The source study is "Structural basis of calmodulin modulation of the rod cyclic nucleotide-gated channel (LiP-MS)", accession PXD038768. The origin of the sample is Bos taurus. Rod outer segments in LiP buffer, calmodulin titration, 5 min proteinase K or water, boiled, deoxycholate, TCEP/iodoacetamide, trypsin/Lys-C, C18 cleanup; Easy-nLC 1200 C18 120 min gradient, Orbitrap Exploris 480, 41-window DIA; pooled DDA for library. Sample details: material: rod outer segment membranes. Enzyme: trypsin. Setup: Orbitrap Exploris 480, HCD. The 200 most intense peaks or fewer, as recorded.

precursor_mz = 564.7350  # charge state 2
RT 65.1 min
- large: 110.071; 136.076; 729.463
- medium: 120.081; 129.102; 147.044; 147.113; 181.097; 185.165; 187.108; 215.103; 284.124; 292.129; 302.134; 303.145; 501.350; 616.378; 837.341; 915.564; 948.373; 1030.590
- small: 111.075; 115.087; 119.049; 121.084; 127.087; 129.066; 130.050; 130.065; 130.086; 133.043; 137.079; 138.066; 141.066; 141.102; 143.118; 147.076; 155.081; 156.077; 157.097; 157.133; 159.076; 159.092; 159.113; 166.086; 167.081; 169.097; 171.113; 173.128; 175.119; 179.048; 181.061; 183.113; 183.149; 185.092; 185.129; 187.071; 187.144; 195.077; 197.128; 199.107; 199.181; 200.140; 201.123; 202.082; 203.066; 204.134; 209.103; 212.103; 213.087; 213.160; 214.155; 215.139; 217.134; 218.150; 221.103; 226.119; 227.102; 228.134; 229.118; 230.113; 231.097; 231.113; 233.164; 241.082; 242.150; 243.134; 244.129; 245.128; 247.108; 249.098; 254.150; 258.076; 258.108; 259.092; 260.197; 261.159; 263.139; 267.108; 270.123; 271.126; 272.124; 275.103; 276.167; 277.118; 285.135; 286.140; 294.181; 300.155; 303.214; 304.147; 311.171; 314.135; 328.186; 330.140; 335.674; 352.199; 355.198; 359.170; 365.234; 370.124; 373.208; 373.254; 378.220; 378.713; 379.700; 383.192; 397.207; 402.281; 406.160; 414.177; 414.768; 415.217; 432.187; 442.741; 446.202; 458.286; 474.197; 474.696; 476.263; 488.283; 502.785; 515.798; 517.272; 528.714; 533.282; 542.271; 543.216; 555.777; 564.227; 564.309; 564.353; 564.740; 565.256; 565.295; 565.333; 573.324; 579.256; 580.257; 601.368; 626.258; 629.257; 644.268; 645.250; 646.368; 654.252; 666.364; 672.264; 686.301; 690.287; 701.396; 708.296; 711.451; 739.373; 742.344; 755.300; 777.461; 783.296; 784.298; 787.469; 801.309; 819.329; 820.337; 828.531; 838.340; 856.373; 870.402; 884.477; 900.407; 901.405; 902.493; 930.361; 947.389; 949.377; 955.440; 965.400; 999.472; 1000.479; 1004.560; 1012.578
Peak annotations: y1 +F = 166.086; y2 +H = 303.145; y3 +E = 432.187; y4 +F = 579.256; y5 +E = 708.296; y6 +E = 837.341; y7 +Q = 965.400; b2 +YQ = 292.129; y2-H2O = 285.135; y3-H2O = 414.177; y5-H2O = 690.287; y6-H2O = 819.329; y7-H2O = 947.389; y7-NH3 = 948.373; y7-H2O++ = 474.197; b2-NH3 = 275.103; internal EEF = 406.160; internal EFEH = 543.216; H immonium = 110.071; F immonium = 120.081; Y immonium = 136.076; H immonium iso1 = 111.075; F immonium iso1 = 121.084; Y immonium iso1 = 137.079; y2 iso1 = 304.147; y7-H2O++ iso1 = 474.696; y4 iso1 = 580.257; y6-H2O iso1 = 820.337; y6 iso1 = 838.340; y7-NH3 iso1 = 949.377
Likeliest peptide: YQEEFEHF
Conf.: firm, 99%
Formula: C53H65N11O17 | Calculated mass: 1127.4560 Da | Matched intensity: 33% | Bonds covered: 7 of 7 | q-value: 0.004 | Protein: Lectin, mannose binding 1 (LMAN1, F1ME46) | Position in protein: 347-354 | Protein's organism: Bos taurus | Observed mass: 1127.455 Da | Peptide ends: one end was not made by the enzyme | Stretches of unproven order: none